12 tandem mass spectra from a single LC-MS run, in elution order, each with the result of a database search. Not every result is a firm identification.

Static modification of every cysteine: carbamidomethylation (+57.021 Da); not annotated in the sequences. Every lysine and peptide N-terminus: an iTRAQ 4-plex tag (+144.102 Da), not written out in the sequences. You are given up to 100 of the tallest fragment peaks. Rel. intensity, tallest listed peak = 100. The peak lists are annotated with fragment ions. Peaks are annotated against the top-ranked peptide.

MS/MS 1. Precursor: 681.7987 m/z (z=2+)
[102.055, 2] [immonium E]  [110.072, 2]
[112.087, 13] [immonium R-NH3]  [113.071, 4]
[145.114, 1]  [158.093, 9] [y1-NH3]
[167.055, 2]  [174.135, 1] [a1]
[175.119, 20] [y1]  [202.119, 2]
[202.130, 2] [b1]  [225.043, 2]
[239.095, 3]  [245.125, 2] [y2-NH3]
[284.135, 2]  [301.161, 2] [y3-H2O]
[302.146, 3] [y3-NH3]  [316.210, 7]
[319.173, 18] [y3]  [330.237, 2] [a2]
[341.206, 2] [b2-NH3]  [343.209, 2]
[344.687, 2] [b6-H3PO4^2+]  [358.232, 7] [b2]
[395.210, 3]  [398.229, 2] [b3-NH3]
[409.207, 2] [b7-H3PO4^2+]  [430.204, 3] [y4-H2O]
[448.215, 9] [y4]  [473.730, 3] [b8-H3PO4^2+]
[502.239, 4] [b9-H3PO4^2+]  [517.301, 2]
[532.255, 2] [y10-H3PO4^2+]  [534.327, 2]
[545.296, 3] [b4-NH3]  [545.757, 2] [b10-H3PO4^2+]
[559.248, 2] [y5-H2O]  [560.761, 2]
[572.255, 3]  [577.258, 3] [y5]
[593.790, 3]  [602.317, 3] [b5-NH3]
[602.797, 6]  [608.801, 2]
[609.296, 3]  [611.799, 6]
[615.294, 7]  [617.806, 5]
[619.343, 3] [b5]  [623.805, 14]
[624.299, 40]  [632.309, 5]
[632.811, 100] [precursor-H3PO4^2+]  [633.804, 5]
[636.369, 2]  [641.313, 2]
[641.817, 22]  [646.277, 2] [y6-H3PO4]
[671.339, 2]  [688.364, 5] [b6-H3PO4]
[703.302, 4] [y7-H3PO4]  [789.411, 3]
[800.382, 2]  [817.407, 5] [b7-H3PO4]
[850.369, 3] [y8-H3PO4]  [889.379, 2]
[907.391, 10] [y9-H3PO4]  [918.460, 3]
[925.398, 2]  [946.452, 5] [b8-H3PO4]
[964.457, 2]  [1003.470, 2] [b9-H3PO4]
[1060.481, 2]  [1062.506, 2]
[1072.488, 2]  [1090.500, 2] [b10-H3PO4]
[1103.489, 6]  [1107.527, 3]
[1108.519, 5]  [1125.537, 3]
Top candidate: GRGFGS[Phospho]EEGSR
Reliability: near certain, 99%
Competing matches: -
Theoretical neutral mass: 1361.5847 Da; Bond coverage: 7 of 10; Taxon: Mus musculus; Residues whose order the peaks leave open: G3-G5, G9-S10

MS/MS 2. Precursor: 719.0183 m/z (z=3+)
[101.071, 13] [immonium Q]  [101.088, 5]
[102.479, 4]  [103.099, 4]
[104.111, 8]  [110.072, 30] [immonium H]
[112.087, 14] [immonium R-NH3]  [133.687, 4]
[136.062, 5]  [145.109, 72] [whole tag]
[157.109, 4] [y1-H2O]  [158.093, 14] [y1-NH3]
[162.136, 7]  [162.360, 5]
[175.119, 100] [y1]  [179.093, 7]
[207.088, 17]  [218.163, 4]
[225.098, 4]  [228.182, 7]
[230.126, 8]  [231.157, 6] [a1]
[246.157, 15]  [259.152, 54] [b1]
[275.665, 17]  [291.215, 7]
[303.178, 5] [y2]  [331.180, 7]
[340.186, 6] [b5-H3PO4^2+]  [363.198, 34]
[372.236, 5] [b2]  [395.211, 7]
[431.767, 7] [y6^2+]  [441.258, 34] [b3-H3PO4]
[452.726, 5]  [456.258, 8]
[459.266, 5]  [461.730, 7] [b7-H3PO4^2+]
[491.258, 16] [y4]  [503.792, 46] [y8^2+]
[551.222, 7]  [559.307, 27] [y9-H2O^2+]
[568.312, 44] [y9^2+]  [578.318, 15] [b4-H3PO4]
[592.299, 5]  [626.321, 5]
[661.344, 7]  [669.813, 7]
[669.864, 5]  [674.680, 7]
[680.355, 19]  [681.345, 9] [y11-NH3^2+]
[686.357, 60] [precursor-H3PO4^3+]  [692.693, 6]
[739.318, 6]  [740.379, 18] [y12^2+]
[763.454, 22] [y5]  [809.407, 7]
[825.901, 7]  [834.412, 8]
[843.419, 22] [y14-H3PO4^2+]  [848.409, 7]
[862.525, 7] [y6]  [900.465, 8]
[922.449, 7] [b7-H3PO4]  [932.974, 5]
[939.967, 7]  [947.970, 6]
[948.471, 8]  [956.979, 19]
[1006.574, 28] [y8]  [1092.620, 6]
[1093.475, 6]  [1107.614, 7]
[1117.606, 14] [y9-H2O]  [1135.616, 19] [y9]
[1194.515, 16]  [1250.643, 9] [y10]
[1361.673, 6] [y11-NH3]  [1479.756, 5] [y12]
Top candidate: NLS[Phospho]HTQDEGSVKSTQR
Reliability: very likely, 95%
Competing matches: -
Theoretical neutral mass: 2154.0310 Da; Bond coverage: 11 of 15; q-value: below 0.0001; Taxon: Mus musculus; Residues whose order the peaks leave open: S3-H4, T5-Q6, G9-S10, S13-T14

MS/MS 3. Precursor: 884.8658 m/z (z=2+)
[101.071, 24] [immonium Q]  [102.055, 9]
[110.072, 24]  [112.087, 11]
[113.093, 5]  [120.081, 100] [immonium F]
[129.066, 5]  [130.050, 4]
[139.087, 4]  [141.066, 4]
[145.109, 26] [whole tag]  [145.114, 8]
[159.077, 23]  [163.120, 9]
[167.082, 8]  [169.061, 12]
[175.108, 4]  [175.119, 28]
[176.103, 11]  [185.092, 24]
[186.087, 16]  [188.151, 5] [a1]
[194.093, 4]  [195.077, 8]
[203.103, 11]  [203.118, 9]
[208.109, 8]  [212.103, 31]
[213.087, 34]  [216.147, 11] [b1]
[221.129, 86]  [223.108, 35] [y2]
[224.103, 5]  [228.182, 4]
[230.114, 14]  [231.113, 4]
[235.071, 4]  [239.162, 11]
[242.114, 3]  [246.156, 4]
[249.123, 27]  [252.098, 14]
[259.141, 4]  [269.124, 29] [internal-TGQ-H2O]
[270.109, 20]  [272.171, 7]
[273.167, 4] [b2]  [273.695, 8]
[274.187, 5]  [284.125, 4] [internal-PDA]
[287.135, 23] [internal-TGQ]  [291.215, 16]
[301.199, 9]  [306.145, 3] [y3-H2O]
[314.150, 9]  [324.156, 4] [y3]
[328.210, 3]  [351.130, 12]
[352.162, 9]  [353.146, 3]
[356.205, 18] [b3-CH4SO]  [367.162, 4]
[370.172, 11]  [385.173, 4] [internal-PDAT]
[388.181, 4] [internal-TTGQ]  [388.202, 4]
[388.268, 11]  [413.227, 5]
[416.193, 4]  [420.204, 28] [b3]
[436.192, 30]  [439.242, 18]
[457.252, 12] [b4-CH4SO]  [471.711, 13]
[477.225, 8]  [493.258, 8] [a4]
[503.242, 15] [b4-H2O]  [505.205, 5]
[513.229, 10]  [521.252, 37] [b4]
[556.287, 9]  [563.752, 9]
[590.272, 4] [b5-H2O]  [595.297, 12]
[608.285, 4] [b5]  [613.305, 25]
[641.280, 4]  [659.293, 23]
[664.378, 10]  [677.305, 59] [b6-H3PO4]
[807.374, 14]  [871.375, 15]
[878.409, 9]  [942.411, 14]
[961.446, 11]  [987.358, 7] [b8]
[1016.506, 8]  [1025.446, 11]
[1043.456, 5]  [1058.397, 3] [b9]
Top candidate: AGM[Oxidation]TSS[Phospho]PDATTGQTFG
Reliability: near certain, 98%
Competing matches: -
Theoretical neutral mass: 1767.7144 Da; Bond coverage: 9 of 15; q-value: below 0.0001; Residues whose order the peaks leave open: S6-D8, T10-Q13, F15-G16

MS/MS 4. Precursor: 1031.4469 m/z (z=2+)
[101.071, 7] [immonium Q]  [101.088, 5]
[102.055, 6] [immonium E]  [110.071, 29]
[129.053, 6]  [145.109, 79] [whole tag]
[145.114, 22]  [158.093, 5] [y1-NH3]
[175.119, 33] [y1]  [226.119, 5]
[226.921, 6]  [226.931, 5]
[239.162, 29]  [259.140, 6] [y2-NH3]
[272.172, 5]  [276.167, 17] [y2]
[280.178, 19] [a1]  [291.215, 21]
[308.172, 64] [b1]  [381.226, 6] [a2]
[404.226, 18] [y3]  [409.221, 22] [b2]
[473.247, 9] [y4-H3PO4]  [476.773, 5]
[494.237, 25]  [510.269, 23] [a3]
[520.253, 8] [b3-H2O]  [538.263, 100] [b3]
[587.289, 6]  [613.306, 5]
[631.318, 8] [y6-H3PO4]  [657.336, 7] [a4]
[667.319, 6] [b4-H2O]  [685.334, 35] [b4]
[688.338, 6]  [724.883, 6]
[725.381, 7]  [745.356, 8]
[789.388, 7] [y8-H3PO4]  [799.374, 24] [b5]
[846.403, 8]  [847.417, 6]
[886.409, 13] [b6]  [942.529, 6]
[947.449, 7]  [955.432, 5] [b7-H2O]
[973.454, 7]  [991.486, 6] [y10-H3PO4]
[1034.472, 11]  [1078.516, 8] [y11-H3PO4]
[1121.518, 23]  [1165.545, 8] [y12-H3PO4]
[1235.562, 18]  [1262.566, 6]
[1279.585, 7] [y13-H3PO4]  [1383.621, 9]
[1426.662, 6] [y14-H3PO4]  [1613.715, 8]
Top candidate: YTEFNSSTTGTGTS[Phospho]QTR
Reliability: very likely, 95%
Competing matches: -
Theoretical neutral mass: 2060.8810 Da; Bond coverage: 9 of 16; Taxon: Mus musculus; Residues whose order the peaks leave open: S7-S14

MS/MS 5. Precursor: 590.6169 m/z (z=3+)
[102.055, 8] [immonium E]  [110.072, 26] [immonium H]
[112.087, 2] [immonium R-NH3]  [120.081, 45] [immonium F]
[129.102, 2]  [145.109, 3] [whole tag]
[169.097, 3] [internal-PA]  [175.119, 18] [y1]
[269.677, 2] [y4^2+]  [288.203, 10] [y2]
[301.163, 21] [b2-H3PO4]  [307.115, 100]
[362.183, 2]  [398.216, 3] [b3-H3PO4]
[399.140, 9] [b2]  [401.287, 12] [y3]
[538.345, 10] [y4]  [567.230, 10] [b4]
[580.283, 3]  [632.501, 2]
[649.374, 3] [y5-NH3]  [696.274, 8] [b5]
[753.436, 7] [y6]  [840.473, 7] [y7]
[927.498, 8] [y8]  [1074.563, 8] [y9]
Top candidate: SS[Phospho]PAEFSSSQHLLR
Reliability: likely, 80%
Competing matches: S[Phospho]SPAEFSSSQHLLR (long shot, 15%)
Taxon: Mus musculus

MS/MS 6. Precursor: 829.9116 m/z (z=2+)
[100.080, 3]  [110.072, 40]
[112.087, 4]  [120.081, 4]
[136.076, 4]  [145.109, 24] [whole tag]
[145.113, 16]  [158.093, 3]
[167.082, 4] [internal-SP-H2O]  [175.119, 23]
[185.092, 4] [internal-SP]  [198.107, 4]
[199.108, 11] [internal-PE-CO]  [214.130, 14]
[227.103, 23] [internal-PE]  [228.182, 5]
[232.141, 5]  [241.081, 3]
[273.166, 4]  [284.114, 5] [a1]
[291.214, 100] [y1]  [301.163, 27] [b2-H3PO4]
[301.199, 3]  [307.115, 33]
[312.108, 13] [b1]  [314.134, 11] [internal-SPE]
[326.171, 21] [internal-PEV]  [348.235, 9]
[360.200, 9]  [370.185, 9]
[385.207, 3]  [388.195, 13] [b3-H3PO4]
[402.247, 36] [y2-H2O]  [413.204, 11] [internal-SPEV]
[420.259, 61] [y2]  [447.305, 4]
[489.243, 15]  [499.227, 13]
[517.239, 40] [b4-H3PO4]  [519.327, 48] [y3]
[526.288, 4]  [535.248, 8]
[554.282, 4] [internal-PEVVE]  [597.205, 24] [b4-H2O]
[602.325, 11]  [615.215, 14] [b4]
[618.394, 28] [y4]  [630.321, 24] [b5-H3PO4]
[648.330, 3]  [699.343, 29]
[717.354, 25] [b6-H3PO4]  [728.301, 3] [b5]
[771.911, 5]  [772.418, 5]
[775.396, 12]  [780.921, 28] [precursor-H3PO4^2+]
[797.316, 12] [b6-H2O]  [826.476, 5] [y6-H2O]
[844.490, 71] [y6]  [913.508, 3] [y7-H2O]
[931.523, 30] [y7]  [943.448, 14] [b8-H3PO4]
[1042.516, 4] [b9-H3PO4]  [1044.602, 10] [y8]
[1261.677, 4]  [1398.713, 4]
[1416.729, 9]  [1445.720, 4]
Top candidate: S[Phospho]SSELSPEVVEK
Reliability: toss-up, 55%
Competing matches: SS[Phospho]SELSPEVVEK (toss-up, 40%)
Taxon: Mus musculus

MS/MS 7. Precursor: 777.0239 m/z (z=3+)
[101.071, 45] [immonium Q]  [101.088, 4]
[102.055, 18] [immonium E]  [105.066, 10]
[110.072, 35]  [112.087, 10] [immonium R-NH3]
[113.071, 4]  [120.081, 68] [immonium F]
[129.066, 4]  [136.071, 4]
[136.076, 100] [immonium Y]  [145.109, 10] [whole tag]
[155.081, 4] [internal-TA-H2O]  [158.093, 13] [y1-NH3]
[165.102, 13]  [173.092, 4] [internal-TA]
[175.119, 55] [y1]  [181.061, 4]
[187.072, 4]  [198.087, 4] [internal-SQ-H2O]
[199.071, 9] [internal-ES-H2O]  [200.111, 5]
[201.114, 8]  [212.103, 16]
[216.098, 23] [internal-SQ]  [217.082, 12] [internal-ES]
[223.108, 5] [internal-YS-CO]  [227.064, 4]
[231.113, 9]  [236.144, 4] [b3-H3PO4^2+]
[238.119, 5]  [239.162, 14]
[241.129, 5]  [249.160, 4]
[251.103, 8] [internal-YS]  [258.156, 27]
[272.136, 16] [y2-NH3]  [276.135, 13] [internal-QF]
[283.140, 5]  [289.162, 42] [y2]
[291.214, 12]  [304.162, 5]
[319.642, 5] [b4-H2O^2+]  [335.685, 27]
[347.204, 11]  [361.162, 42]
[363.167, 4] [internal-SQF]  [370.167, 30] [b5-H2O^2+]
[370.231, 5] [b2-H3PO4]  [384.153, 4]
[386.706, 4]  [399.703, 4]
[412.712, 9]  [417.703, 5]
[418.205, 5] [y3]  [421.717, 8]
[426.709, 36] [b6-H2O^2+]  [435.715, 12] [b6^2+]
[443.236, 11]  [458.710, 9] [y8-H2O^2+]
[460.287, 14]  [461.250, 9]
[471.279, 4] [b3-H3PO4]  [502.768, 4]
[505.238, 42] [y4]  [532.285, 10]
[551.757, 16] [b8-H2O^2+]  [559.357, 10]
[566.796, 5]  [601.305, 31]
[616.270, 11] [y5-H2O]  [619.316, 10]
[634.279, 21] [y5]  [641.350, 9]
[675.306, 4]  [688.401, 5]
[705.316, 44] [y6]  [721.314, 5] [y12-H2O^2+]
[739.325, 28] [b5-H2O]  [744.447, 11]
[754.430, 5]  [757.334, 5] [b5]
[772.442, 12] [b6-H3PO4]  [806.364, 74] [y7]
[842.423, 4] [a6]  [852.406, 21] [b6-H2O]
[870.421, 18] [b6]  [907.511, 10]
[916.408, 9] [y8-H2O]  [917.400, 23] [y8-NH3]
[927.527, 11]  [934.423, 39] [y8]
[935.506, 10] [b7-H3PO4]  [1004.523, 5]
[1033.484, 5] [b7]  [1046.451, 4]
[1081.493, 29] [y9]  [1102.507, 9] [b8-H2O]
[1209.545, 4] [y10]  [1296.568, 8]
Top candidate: RS[Phospho]TSTLYSQFQTAESENR
Reliability: toss-up, 60%
Competing matches: RST[Phospho]STLYSQFQTAESENR (long shot, 30%)
Taxon: Mus musculus

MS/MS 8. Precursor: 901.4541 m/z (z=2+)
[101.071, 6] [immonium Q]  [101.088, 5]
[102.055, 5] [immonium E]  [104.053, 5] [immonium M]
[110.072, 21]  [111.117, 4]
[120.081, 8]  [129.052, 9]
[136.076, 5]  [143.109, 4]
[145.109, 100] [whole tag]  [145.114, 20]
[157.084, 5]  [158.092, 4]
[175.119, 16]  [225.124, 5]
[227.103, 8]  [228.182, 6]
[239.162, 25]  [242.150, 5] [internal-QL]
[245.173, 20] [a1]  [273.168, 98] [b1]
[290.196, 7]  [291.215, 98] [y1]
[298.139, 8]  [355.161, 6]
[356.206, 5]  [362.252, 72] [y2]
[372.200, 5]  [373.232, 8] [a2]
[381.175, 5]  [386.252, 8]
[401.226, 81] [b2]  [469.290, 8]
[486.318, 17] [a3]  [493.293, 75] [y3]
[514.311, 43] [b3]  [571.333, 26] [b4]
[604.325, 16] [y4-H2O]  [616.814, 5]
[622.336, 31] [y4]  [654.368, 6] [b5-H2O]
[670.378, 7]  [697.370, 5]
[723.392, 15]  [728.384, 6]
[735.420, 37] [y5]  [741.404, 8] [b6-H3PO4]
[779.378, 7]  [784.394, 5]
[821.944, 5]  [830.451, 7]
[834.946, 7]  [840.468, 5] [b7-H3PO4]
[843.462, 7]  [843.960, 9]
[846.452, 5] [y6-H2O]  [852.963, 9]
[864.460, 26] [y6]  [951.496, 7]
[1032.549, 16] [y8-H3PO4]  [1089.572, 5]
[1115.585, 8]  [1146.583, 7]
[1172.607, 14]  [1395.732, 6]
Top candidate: QQLGTS[Phospho]VELEMAK
Reliability: likely, 80%
Competing matches: QQLGT[Phospho]SVELEMAK (long shot, 20%)
Taxon: Mus musculus

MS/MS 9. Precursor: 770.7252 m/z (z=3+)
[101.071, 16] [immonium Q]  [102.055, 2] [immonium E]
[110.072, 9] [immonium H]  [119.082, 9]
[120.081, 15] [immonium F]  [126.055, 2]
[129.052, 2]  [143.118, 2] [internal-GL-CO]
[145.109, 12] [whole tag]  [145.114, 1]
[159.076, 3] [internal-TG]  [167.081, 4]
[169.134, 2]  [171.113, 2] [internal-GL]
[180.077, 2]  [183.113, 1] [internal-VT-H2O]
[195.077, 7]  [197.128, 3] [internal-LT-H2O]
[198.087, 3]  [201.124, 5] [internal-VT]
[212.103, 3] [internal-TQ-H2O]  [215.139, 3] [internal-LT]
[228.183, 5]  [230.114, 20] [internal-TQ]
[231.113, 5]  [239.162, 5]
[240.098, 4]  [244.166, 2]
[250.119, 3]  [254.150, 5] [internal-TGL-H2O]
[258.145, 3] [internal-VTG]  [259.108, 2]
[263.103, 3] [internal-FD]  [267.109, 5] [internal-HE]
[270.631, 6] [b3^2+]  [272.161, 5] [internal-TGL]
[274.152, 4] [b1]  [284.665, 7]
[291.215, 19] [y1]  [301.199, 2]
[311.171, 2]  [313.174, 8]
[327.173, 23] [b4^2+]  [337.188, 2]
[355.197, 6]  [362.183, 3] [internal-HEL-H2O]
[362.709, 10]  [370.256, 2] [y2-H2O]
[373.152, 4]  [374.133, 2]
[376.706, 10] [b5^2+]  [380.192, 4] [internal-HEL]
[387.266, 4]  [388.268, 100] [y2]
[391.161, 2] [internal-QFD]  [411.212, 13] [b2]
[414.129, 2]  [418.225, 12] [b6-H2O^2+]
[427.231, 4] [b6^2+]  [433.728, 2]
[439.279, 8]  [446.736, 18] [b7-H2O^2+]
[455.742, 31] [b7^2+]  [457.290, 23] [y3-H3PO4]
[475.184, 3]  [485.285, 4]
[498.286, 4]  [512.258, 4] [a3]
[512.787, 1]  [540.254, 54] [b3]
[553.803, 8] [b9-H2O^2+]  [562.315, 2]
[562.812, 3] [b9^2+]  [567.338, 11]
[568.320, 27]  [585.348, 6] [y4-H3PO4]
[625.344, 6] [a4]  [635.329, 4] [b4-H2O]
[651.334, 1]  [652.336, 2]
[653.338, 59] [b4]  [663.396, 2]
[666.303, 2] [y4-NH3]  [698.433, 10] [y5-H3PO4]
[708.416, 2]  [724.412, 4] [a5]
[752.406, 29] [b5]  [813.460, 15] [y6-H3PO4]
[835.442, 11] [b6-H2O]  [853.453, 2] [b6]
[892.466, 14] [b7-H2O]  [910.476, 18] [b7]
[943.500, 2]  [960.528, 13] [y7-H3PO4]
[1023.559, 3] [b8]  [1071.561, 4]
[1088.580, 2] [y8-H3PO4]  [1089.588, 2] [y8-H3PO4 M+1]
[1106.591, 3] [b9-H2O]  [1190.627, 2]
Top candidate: EHELVTGLTQFDLQS[Phospho]PK
Reliability: near certain, 99%
Competing matches: -
Theoretical neutral mass: 2309.1548 Da; Bond coverage: 11 of 16; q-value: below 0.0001; Taxon: Mus musculus; Residues whose order the peaks leave open: Q10-S15

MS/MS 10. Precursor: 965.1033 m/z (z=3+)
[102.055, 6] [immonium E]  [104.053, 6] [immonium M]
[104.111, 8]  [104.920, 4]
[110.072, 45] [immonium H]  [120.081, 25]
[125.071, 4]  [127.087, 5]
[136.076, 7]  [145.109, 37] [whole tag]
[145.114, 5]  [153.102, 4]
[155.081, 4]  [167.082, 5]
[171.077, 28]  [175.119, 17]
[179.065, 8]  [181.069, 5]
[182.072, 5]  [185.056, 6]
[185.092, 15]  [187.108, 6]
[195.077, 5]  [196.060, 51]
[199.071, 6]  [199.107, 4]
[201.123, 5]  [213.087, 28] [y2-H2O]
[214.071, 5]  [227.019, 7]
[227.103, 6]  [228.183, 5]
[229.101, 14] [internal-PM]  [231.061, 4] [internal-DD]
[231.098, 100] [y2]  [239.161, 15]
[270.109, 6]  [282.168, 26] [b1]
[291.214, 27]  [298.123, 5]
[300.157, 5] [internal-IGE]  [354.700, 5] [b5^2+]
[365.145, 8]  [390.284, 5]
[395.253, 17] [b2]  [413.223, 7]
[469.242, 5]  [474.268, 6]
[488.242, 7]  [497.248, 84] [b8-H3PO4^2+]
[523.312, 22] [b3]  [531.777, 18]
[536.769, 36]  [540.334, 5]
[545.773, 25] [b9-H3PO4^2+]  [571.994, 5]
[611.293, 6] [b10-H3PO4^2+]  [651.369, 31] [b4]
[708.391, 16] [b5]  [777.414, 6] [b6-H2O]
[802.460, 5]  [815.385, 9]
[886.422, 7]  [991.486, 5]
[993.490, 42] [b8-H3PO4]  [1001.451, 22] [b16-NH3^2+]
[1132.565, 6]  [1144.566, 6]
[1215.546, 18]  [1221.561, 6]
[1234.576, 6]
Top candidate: HLQQGSES[Phospho]PMMIGELRSDLDDVDP
Reliability: likely, 70%
Competing matches: HLQQGS[Phospho]ESPMMIGELRSDLDDVDP (long shot, 20%)
Taxon: Mus musculus

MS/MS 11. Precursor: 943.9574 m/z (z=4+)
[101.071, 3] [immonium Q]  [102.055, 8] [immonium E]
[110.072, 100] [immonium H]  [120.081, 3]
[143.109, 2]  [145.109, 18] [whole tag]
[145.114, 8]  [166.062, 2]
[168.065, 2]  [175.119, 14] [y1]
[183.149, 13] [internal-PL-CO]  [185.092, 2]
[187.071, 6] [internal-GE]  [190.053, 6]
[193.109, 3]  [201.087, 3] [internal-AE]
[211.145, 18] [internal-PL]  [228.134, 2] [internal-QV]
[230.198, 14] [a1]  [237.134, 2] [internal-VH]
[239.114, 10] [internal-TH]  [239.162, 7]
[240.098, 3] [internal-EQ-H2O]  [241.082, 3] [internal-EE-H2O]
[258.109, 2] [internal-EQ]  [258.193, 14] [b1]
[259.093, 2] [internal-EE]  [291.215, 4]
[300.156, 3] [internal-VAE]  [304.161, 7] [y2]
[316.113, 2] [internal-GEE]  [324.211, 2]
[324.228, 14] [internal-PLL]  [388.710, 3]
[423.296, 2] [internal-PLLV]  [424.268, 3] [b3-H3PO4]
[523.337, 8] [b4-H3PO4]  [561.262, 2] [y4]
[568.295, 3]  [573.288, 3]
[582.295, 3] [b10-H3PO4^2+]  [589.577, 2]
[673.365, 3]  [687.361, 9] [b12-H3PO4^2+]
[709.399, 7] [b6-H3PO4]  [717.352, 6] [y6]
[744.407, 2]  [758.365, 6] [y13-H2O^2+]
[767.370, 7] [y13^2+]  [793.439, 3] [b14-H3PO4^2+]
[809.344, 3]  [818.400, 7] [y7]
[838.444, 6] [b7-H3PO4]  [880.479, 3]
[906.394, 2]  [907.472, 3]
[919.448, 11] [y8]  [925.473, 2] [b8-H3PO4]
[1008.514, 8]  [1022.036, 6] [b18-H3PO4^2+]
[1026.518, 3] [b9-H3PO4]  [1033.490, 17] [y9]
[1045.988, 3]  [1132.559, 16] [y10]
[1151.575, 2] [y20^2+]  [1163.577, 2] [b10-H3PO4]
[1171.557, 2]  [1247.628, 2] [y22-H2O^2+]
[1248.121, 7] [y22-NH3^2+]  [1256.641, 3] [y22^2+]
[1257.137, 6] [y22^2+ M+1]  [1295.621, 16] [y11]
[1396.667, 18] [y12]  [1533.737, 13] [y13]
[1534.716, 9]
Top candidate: LPS[Phospho]VGEESTHPLLVAEEQVHTYVNTTGVQEER
Reliability: near certain, 99%
Competing matches: -
Theoretical neutral mass: 3771.8115 Da; Bond coverage: 14 of 31; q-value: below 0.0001; Taxon: Mus musculus; Residues whose order the peaks leave open: P2-H10, P11-L12, L13-V19, G27-V28, Q29-E30

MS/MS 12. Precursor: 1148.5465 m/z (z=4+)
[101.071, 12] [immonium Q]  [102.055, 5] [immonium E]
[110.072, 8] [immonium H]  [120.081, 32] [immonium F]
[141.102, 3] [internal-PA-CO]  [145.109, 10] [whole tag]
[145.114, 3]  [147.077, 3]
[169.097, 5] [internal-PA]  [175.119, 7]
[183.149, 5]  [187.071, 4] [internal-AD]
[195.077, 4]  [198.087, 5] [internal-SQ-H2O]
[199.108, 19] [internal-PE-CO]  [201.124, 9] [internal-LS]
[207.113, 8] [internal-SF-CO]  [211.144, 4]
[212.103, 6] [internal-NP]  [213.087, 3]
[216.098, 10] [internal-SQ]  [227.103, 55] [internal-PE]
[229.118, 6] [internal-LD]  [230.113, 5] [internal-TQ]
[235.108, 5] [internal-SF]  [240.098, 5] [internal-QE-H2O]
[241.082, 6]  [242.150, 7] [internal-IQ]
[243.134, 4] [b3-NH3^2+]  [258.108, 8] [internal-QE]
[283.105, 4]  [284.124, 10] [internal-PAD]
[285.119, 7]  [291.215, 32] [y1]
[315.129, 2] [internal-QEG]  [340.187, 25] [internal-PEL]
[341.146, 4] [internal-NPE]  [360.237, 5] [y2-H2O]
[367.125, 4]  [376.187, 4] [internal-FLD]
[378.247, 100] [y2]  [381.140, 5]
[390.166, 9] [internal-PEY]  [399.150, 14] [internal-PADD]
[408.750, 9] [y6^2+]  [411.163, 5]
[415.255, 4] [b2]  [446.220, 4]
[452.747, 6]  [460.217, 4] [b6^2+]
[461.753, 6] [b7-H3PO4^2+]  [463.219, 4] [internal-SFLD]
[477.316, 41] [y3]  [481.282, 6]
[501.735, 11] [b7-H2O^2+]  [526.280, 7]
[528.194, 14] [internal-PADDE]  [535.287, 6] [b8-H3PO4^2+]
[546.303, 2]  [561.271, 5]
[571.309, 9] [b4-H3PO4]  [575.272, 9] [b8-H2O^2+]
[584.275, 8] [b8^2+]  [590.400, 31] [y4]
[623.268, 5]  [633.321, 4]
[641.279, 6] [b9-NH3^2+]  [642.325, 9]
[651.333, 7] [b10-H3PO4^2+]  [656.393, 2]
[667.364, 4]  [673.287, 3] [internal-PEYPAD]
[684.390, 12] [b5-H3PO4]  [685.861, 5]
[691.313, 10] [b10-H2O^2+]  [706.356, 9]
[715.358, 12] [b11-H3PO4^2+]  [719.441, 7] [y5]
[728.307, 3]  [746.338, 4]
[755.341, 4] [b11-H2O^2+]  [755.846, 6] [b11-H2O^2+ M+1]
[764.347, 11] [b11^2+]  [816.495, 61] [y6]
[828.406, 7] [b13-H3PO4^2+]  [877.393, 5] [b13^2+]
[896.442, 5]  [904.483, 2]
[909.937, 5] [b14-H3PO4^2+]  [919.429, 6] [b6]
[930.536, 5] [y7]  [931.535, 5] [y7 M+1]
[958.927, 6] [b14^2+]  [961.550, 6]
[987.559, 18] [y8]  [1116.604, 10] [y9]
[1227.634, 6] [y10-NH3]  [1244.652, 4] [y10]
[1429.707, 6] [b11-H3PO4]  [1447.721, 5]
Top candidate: NRSS[Phospho]IHTFMTQPEYPADDELSQSFLDIQEGNPELVSK
Reliability: likely, 70%
Competing matches: NRS[Phospho]SIHTFMTQPEYPADDELSQSFLDIQEGNPELVSK (long shot, 30%)
Taxon: Mus musculus

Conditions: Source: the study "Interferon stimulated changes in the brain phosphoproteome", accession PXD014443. The sample derives from Mus musculus. The study asks how type I interferon (IFN-α) changes protein phosphorylation in the brain. Primary mouse microglia and astrocytes were treated with IFN-α for 0, 5, 15 and 30 min, and cerebella of transgenic GIFN39 mice with brain-targeted IFN-α production were compared with wild-type mice. Conditions were multiplexed with isobaric labels, and peptides were split into phospho-enriched and non-phosphorylated populations with HILIC fractionation. The protease used was trypsin. Data were collected on Q Exactive.